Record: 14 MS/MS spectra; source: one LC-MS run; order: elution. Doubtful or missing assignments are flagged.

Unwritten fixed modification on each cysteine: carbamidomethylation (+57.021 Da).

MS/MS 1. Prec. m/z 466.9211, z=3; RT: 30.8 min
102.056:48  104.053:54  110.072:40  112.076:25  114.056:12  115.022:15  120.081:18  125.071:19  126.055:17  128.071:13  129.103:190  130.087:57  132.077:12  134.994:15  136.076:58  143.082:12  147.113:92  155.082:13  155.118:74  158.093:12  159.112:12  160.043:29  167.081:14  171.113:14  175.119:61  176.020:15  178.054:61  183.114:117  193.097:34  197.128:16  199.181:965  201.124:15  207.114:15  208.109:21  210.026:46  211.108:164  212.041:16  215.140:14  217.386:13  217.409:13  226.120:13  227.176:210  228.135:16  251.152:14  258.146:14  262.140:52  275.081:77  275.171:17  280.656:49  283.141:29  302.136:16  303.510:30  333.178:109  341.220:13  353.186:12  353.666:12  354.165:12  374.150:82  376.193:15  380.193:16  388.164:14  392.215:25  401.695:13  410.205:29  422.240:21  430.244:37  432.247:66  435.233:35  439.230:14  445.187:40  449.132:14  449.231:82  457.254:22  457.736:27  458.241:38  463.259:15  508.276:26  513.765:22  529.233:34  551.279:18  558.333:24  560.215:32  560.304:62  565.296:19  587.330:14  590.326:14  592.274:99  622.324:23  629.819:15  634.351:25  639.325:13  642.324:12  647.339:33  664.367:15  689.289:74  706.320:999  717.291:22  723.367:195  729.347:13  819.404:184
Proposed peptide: MKLHELSPATGSK
Confidence: fairly high, 90%
Alternative assignments: -
Modifications: none | Mass error: +5.6 ppm | Intensity explained: 12% | Backbone bonds with an ion: 7 of 12 | Observed mass: 1397.741 Da | Order not shown by the fragments: K2-L3, H4-E5, P8-A9, T10-S12
Fragment assignments: immonium E 102.056, immonium M 104.053, immonium H 110.072, y1-18 129.103, y1-17 130.087, y1 147.113, y6^2+ 280.656, y4 392.215, y10^2+ 513.765, y6 560.304, y12^2+ 634.351, b5 639.325, y7 647.339

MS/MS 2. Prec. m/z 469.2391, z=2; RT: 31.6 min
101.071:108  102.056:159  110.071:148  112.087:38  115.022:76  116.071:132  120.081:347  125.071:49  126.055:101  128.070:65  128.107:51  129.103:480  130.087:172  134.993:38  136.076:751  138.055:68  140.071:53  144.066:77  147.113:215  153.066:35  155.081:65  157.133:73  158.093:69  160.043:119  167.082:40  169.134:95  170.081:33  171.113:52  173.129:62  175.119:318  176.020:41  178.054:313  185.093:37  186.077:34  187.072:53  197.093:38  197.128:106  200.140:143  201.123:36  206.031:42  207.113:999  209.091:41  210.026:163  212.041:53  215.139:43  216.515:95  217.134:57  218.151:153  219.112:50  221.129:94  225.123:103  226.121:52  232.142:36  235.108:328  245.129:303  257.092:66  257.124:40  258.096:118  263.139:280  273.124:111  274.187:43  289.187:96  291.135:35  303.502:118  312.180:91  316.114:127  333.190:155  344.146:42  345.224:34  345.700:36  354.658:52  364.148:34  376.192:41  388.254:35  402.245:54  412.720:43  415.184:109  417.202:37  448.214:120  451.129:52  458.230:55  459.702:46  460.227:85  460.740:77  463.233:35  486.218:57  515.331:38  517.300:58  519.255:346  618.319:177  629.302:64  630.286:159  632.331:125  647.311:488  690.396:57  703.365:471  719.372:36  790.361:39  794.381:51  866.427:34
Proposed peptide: AYADEVAKA
Confidence: high, 99%
Alternative assignments: -
Modifications: none | Mass error: +8.9 ppm | Intensity explained: 31% | Backbone bonds with an ion: 7 of 8 | Observed mass: 936.464 Da | Order not shown by the fragments: K8-A9
Fragment assignments: immonium E 102.056, immonium Y 136.076, y2-18 200.140, y2-17 201.123, a2 207.113, y2 218.151, b2 235.108, y3 289.187, internal ADE 316.114, internal DEV 344.146, y4 388.254, internal ADEV 415.184, parent-18^2+ 460.227, y5 517.300, y6 632.331, y7 703.365, y8 866.427

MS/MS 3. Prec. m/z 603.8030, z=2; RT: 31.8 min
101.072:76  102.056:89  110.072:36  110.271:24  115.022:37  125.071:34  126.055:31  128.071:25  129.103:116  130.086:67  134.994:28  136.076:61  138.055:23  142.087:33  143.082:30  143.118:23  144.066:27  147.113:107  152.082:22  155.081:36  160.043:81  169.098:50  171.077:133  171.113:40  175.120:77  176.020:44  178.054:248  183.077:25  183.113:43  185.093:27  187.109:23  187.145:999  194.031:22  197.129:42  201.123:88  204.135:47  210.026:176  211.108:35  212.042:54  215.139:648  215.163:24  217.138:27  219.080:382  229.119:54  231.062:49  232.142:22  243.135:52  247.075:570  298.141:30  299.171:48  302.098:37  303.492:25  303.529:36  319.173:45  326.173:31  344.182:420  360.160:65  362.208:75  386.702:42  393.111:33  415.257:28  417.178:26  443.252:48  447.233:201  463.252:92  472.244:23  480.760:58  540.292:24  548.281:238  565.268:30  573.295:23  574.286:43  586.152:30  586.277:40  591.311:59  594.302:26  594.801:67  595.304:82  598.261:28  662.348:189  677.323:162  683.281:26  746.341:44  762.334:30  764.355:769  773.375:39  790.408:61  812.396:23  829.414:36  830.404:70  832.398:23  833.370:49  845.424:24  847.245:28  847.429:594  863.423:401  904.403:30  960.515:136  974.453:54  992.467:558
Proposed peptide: TLEVSETGASGR
Confidence: high, 99%
Alternative assignments: -
Modifications: none | Mass error: +2.2 ppm | Intensity explained: 51% | Backbone bonds with an ion: 9 of 11 | Observed mass: 1205.591 Da | Order not shown by the fragments: T1-L2, G8-A9
Fragment assignments: immonium E 102.056, internal VS-18 169.098, y1 175.120, internal VS 187.109, a2 187.145, b2-18 197.129, internal EV-28 201.123, internal EV-18 211.108, b2 215.139, internal EV 229.119, y2 232.142, internal LE 243.135, y3 319.173, b3-18 326.173, b3 344.182, a4 415.257, b4 443.252, y5 447.233, y6 548.281, parent-18^2+ 594.801, parent-18^2+ isotope 595.304, y7 677.323, y8-18 746.341, y8 764.355, y9 863.423, y10-18 974.453, y10 992.467

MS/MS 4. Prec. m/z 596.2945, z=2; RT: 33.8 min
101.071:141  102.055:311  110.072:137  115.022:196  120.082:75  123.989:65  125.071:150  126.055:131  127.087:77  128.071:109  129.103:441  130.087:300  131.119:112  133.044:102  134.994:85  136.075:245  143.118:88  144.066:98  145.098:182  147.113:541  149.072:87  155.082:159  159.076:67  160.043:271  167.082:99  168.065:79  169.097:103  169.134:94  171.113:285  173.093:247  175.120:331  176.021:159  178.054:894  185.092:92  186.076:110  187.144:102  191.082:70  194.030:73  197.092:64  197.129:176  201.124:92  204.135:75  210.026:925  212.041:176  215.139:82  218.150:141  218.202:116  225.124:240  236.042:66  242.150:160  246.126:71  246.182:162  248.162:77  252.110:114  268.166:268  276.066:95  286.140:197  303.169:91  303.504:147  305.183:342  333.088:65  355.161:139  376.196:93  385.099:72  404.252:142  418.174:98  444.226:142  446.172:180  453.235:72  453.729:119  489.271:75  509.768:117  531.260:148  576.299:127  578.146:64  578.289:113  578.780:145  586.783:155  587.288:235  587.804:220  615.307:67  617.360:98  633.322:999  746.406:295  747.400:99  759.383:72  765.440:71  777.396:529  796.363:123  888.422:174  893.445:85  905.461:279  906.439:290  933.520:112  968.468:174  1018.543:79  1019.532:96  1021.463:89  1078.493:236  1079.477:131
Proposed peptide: LGDCIGSGGEVK
Confidence: fairly high, 90%
Alternative assignments: -
Modifications: only the fixed ones | Mass error: +12.0 ppm | Intensity explained: 31% | Backbone bonds with an ion: 9 of 11 | Observed mass: 1190.574 Da | Order not shown by the fragments: G8-E10
Fragment assignments: immonium E 102.055, y1-18 129.103, y1-17 130.087, immonium C(cam) 133.044, a2 143.118, y1 147.113, b2 171.113, y2 246.182, b3 286.140, internal GDC 333.088, a4 418.174, b4 446.172, y5 489.271, y6 576.299, parent-18^2+ 587.288, y7-18 615.307, y7 633.322, y8 746.406, y9-18 888.422, y9 906.439, y10 1021.463, y11 1078.493

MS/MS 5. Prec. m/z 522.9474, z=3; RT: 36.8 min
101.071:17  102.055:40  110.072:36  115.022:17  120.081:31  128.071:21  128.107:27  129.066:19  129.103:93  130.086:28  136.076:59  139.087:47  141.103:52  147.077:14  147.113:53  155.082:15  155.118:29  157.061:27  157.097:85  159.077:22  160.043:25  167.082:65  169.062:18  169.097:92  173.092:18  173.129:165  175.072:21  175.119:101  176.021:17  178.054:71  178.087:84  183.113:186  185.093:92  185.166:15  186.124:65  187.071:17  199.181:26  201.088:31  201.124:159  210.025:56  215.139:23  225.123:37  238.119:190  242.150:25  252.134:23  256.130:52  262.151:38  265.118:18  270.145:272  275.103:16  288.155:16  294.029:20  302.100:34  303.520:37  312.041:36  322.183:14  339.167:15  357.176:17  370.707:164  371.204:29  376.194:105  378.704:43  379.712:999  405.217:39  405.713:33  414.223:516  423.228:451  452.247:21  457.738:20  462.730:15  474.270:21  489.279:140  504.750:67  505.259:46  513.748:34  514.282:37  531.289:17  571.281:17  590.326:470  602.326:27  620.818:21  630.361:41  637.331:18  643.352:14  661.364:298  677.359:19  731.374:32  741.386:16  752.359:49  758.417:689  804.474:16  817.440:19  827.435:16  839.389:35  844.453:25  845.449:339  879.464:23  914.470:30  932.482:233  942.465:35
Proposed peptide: [Acetyl]-DKAQRVSSLDHLR
Confidence: medium, 70%
Alternative assignments: -
Observed mass: 1565.820 Da
Fragment assignments: immonium Q 101.071, immonium H 110.072, y1 175.119, b3-18 339.167, b3 357.176, b6^2+ 370.707, b7-18^2+ 405.217, b7-17^2+ 405.713, b7^2+ 414.223, b8^2+ 457.738, b9^2+ 514.282, b7 827.435, b8 914.470
Another precursor seems to contribute: LSSPATLNSR (2+), giving b2 201.124, y2 262.151, b3 288.155, y3 376.194, y4 489.279, y5 590.326, y6 661.364, y7 758.417, y8 845.449, y9 932.482

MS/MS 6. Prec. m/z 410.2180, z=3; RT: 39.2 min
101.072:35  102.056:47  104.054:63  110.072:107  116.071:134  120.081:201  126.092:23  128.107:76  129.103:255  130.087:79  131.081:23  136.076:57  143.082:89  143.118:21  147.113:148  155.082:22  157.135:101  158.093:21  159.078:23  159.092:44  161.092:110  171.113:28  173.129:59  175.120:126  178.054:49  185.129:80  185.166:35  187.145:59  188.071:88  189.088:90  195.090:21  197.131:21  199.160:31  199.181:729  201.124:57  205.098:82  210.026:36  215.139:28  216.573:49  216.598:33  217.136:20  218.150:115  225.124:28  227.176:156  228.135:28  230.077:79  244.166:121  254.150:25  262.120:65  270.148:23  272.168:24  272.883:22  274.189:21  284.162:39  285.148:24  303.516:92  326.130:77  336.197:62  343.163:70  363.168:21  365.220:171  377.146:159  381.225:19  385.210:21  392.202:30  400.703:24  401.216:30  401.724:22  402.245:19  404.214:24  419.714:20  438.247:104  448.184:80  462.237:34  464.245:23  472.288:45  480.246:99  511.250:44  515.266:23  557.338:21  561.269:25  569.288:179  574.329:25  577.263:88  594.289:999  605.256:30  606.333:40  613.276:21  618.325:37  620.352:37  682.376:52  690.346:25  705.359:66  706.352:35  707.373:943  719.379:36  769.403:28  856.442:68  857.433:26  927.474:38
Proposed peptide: STLASSIMGHPK
Confidence: high, 99%
Alternative assignments: -
Modifications: none | Mass error: +3.3 ppm | Intensity explained: 19% | Backbone bonds with an ion: 10 of 11 | Observed mass: 1227.632 Da | Order not shown by the fragments: S1-T2
Fragment assignments: immonium M 104.054, immonium H 110.072, y1-18 129.103, y1-17 130.087, y1 147.113, a2 161.092, b2 189.088, y2 244.166, b3-18 284.162, y5^2+ 285.148, y3 381.225, y7^2+ 385.210, parent-18^3+ 404.214, y8-18^2+ 419.714, y4 438.247, y9^2+ 464.245, y5 569.288, y6 682.376, y7 769.403, y8 856.442, y9 927.474

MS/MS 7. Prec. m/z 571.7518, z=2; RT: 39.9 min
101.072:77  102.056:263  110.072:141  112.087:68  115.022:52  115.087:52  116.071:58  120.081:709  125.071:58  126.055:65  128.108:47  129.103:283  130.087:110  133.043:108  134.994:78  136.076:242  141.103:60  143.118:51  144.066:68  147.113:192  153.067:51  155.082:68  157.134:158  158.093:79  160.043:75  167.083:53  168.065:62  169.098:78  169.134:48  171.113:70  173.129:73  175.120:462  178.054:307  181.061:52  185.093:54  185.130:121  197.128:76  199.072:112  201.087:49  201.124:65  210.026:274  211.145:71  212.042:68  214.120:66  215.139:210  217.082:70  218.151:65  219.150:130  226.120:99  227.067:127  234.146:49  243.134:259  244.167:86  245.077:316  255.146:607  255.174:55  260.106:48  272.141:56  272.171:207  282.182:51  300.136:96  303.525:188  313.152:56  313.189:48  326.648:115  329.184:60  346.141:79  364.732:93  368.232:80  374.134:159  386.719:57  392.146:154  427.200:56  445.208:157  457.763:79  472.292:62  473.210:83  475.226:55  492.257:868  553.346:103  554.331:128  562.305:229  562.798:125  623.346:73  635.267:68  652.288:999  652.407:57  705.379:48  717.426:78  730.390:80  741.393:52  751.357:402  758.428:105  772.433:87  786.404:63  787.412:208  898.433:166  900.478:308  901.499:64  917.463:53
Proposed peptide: EDFVCPGYR
Confidence: high, 98%
Alternative assignments: -
Modifications: only the fixed ones | Mass error: +2.5 ppm | Intensity explained: 39% | Backbone bonds with an ion: 5 of 8 | Observed mass: 1141.489 Da | Order not shown by the fragments: E1-D2, P6-Y8
Fragment assignments: a1 102.056, immonium R-17 112.087, immonium F 120.081, immonium C(cam) 133.043, immonium Y 136.076, y1-17 158.093, y1 175.120, a2 217.082, b2-18 227.067, b2 245.077, y5^2+ 326.648, b3-18 374.134, b3 392.146, y4-17 475.226, y4 492.257, y5-17 635.267, y5 652.288, y6 751.357, y7 898.433

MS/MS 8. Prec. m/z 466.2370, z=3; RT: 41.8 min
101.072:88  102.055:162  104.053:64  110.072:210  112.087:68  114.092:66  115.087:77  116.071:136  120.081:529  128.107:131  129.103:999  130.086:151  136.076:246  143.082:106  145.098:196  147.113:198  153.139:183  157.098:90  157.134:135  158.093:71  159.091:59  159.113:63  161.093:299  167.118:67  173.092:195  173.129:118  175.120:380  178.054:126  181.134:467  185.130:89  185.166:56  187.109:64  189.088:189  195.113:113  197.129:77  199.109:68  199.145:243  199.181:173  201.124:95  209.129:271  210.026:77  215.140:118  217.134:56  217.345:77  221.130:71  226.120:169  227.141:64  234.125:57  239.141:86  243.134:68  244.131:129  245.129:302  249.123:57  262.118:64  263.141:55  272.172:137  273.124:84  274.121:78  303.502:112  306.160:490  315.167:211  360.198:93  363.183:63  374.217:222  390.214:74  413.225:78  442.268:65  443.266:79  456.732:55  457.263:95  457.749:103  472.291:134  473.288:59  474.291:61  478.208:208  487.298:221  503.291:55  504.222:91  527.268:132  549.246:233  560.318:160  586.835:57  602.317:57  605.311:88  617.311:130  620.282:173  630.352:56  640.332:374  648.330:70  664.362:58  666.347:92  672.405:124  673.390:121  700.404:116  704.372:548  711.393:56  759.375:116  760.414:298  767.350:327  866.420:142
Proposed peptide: TSVDKVFAAGDMR
Confidence: high, 99%
Alternative assignments: -
Modifications: none | Mass error: +5.4 ppm | Intensity explained: 22% | Backbone bonds with an ion: 9 of 12 | Observed mass: 1395.689 Da | Order not shown by the fragments: V3-K5, G10-D11
Fragment assignments: immonium M 104.053, immonium R-17 112.087, immonium F 120.081, y1-17 158.093, a2 161.093, y1 175.120, b2 189.088, y2 306.160, internal VDKV 442.268, y4 478.208, y5 549.246, y6 620.282, b6 630.352, y12^2+ 648.330, y7 767.350, y8 866.420

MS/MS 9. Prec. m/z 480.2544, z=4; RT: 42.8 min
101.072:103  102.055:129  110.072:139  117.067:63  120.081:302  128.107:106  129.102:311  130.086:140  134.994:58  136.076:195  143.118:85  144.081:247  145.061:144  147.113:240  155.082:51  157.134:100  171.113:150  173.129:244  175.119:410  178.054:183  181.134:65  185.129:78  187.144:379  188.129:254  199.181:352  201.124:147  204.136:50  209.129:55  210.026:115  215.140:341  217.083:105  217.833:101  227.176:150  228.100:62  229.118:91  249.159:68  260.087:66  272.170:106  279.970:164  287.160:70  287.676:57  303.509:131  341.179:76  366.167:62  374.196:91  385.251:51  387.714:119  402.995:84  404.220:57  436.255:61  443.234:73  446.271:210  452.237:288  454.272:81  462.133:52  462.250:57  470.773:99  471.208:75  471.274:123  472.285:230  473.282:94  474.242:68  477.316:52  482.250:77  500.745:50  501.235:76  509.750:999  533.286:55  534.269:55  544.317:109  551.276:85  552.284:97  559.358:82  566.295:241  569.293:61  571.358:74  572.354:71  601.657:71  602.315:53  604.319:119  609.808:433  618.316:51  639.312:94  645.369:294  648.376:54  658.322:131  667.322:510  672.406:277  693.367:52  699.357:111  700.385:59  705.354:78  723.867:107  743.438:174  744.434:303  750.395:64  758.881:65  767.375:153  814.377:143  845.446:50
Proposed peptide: ILGTSLDSIDEAEDRKR
Confidence: high, 99%
Alternative assignments: -
Modifications: none | Mass error: +4.2 ppm | Intensity explained: 34% | Backbone bonds with an ion: 12 of 16 | Observed mass: 1916.988 Da | Order not shown by the fragments: G3-T4, A12-E13, D14-K16
Fragment assignments: immonium E 102.055, y1 175.119, a2 199.181, b2 227.176, y4^2+ 287.676, b4 385.251, y6^2+ 387.714, y7-18^2+ 443.234, y7^2+ 452.237, b5-18 454.272, b5 472.285, y8-18^2+ 500.745, y8-17^2+ 501.235, y8^2+ 509.750, y9^2+ 566.295, y16^3+ 602.315, y10^2+ 609.808, y11-18^2+ 658.322, y11^2+ 667.322, b7 700.385, y12^2+ 723.867, y13^2+ 767.375

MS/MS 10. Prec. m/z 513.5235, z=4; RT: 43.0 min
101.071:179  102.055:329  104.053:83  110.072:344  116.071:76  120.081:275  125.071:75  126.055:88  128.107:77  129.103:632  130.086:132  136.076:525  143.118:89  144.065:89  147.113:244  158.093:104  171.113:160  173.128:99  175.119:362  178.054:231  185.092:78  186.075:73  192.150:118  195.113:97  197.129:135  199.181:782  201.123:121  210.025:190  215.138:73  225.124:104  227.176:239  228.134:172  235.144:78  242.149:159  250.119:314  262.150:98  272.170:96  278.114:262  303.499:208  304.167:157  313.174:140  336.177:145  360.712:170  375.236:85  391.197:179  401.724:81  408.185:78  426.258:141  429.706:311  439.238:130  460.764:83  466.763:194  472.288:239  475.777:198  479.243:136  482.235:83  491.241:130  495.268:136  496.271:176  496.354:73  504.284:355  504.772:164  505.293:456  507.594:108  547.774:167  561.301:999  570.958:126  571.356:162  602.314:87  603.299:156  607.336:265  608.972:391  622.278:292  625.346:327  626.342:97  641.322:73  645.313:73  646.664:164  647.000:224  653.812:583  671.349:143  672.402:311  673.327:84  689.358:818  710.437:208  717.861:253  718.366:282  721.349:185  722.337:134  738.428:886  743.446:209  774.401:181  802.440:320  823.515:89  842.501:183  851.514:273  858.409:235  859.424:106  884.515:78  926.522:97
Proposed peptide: LLNYIKPDHVHVMMQGR
Confidence: high, 99%
Alternative assignments: -
Modifications: none | Mass error: +2.2 ppm | Intensity explained: 32% | Backbone bonds with an ion: 13 of 16 | Observed mass: 2050.065 Da | Order not shown by the fragments: P7-D8, M14-G16
Fragment assignments: immonium Q 101.071, immonium M 104.053, immonium H 110.072, immonium Y 136.076, y1-17 158.093, y1 175.119, a2 199.181, b2 227.176, internal LNY 391.197, y7^2+ 429.706, y8^2+ 479.243, y4 491.241, b4 504.284, y9^2+ 547.774, y14^3+ 570.958, y15^3+ 608.972, y5 622.278, y16^3+ 646.664, y16^3+ isotope 647.000, y11^2+ 653.812, y12^2+ 717.861, y12^2+ isotope 718.366, y6 721.349, y13^2+ 774.401, y7 858.409
Another precursor seems to contribute: RPGQVSLIQGELSR (3+), giving y2 262.150, y3 375.236, b4 439.238, y5 561.301, b6 625.346, y6 689.358, b7 738.428, y7 802.440, b8 851.514

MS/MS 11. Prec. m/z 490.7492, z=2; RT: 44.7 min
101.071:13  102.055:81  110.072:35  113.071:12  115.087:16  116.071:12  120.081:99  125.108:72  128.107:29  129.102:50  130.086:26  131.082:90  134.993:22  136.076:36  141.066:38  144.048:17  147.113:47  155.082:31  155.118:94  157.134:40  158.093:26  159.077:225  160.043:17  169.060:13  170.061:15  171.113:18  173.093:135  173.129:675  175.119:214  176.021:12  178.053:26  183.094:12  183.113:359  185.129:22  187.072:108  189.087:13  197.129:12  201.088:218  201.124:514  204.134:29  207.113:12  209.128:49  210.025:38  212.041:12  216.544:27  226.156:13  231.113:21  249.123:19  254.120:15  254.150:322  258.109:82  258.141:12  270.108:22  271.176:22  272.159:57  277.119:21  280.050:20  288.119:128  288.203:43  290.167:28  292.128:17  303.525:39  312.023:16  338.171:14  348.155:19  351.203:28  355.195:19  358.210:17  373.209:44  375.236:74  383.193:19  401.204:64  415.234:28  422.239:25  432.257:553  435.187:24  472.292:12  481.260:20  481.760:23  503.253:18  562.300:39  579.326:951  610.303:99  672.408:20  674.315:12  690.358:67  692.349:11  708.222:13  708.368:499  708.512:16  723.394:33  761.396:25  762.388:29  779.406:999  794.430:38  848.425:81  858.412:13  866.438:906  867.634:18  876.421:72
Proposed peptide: GEAIGMAFGK
Confidence: fairly high, 90%
Alternative assignments: -
Modifications: none | Mass error: +4.2 ppm | Intensity explained: 10% | Backbone bonds with an ion: 7 of 9 | Observed mass: 979.484 Da | Order not shown by the fragments: G1-E2, G5-M6
Fragment assignments: immonium E 102.055, immonium F 120.081, y1-18 129.102, y1-17 130.086, y1 147.113, a2 159.077, b2-18 169.060, b2 187.072, y2 204.134, b3 258.109, y3 351.203, y4 422.239, y6 610.303, y8 794.430

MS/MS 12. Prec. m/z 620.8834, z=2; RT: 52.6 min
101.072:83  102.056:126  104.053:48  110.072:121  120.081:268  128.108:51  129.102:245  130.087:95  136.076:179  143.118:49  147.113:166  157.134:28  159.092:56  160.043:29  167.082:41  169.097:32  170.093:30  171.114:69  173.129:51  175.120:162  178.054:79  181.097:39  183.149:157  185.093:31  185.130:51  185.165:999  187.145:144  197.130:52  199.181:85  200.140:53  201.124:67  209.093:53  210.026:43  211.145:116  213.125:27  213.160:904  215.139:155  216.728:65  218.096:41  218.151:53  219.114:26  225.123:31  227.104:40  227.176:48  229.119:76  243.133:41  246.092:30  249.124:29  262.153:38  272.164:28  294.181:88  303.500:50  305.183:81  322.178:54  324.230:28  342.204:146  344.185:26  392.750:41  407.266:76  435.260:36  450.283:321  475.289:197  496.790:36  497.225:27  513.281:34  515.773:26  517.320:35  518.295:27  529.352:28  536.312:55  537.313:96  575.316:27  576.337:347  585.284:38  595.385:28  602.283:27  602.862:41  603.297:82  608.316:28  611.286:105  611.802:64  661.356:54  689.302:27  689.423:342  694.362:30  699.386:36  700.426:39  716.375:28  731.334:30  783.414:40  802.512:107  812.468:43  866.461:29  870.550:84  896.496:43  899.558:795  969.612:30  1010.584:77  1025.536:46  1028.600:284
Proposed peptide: LVEPILTGISAK
Confidence: high, 99%
Alternative assignments: -
Modifications: none | Mass error: +6.8 ppm | Intensity explained: 66% | Backbone bonds with an ion: 9 of 11 | Observed mass: 1239.752 Da | Order not shown by the fragments: L1-V2, G8-I9
Fragment assignments: immonium E 102.056, y1-18 129.102, y1-17 130.087, internal GI-28 143.118, y1 147.113, internal GI 171.114, internal PI-28 183.149, a2 185.165, internal LT-28 187.145, internal LT-18 197.130, internal IL-28 199.181, y2-18 200.140, y2-17 201.124, internal EP-18 209.093, internal PI 211.145, b2 213.160, internal LT 215.139, y2 218.151, internal EP 227.104, internal IL 227.176, internal VE 229.119, y3 305.183, internal PIL 324.230, b3 342.204, y8-18^2+ 392.750, y9^2+ 450.283, y5 475.289, y6 576.337, internal PILTGI 595.385, y7 689.423, y8 802.512, y9 899.558, y10-18 1010.584, y10 1028.600

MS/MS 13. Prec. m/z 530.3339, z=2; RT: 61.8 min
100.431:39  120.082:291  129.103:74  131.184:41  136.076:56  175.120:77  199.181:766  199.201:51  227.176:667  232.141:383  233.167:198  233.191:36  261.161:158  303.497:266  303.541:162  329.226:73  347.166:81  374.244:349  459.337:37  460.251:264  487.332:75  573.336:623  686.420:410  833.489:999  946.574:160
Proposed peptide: ILFLIIDGR
Confidence: low, 50%
Alternative assignments: ILFLLIDGR [low, 50%]
Observed mass: 1058.653 Da
Fragment assignments, taking the likeliest candidate: immonium F 120.082, y1 175.120, a2 199.181, b2 227.176, y2 232.141, internal LF-28 233.167, internal LF 261.161, y3 347.166, b3 374.244, a4 459.337, y4 460.251, b4 487.332, y5 573.336, y6 686.420, y7 833.489, y8 946.574

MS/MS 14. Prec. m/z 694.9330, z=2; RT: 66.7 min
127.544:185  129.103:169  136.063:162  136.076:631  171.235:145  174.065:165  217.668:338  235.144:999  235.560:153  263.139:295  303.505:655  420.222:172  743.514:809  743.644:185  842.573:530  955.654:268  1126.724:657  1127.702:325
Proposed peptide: VYGNLVGLLTVLK
Confidence: fairly high, 90%
Alternative assignments: -
Modifications: none | Mass error: +5.4 ppm | Intensity explained: 64% | Backbone bonds with an ion: 4 of 12 | Observed mass: 1387.851 Da | Order not shown by the fragments: V1-Y2, G3-N4, G7-K13
Fragment assignments: y1-18 129.103, immonium Y 136.076, a2 235.144, b2 263.139, y7 743.514, y8 842.573, y9 955.654, y11 1126.724

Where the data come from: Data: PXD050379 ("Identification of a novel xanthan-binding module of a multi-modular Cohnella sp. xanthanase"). Species sampled: Cohnella sp. A xanthan-degrading Cohnella sp. isolate from spoiled food thickener was grown on LB, glucose mineral medium or xanthan mineral medium. Culture supernatant secretomes (three biological replicates per medium) were compared by label-free proteomics to find xanthan-induced enzymes, leading to the xanthanase CspXan9 and its novel CBM66 xanthan-binding module. Sample details: strain: 56 VKM B-36720; genome: JAZDQE000000000; material: culture supernatant (secretome); extract: in-gel tryptic digest. The proteins underwent trypsin digestion. Acquisition: HCD on Q Exactive HF.